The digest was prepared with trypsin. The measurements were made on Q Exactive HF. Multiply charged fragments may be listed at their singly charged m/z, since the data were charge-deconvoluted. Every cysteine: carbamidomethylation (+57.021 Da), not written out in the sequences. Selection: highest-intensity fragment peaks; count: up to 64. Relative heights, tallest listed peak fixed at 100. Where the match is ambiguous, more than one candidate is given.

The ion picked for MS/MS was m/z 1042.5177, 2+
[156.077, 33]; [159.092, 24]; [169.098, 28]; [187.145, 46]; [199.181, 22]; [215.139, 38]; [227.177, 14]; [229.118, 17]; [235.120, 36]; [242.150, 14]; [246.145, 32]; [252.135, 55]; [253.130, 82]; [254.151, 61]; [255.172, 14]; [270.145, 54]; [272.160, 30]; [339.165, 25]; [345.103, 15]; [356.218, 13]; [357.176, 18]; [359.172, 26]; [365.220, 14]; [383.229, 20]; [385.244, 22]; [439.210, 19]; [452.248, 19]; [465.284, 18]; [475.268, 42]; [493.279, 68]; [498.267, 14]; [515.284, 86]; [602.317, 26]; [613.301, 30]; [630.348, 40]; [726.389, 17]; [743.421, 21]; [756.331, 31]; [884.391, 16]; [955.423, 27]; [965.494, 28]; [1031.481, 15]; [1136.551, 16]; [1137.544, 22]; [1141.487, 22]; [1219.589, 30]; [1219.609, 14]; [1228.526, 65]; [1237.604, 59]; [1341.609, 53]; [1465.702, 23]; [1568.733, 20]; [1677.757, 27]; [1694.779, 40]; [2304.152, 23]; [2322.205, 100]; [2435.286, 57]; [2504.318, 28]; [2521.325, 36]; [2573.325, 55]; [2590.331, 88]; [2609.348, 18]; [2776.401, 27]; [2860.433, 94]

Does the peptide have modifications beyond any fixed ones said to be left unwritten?
No.

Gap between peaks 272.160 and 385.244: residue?
The gap comes to 113.084. The residue that fits is leucine or isoleucine (L/I), residue mass 113.084.

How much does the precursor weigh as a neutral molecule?
Take the m/z, subtract 1.00728, multiply what remains by 2, and you get 2083.021 Da.

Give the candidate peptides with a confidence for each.
GTIIMNLLSDAAQSETWPH
Estimated probability: 0.99
Could also be: none found

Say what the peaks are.
156.077 [y1] | 253.130 [y2] | 439.210 [y3] | 756.331 [y6] | 884.391 [y7] | 955.423 [y8] | 1141.487 [y10] | 1228.526 [y11] | 1341.609 [y12] | 1568.733 [y14] | 272.160 [b3] | 385.244 [b4] | 743.421 [b7] | 235.120 [y2-H2O] | 254.151 [b3-H2O] | 613.301 [b6-NH3] | 726.389 [b7-NH3] | 159.092 [immonium W]

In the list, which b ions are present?
b3, b4 and b7.

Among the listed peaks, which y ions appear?
y1, y2, y3, y6, y7, y8, y10, y11, y12 and y14.